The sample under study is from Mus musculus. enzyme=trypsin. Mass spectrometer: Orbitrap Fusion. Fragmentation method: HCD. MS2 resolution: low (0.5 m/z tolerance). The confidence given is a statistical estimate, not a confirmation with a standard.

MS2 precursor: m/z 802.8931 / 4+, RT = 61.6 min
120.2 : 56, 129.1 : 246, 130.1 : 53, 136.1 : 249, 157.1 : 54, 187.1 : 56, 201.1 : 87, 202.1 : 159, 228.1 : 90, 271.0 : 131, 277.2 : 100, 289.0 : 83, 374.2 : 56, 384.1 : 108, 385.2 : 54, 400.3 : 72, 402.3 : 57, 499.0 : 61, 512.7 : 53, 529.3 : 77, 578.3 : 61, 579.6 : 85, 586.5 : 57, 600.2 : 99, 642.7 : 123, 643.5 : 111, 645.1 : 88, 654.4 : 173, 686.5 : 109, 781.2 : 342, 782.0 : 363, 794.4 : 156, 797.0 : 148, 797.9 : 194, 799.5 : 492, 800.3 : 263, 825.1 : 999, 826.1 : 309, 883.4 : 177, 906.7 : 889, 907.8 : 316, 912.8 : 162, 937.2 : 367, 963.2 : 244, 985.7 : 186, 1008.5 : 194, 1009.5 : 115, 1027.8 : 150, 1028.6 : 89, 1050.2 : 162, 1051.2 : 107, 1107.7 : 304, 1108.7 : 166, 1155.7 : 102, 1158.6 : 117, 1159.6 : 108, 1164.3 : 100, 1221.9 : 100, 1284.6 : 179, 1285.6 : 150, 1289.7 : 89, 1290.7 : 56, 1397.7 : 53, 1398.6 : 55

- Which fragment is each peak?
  [(120.2, "imm. F"), (129.1, "y1-18"), (136.1, "imm. Y"), (202.1, "b2"), (289.0, "b3"), (374.2, "a4"), (384.1, "b4-18"), (400.3, "y3"), (402.3, "b4"), (529.3, "y4"), (578.3, "b11(2+)"), (600.2, "b6 or y5"), (642.7, "y18(3+) or b12(2+)"), (781.2, "y15(2+) or b14(2+)"), (825.1, "y16(2+)"), (906.7, "y17(2+)"), (963.2, "y18(2+)"), (1008.5, "b10"), (1009.5, "b10 iso1"), (1027.8, "y19(2+)"), (1155.7, "b11"), (1158.6, "y11"), (1159.6, "y11 iso1"), (1284.6, "b12"), (1285.6, "b12 iso1"), (1289.7, "y12"), (1290.7, "y12 iso1"), (1397.7, "b13"), (1398.6, "b13 iso1")]

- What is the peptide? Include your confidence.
  SNSIPTHEAAFELYSGSQMGSTLSLAERPK (prob. 99%)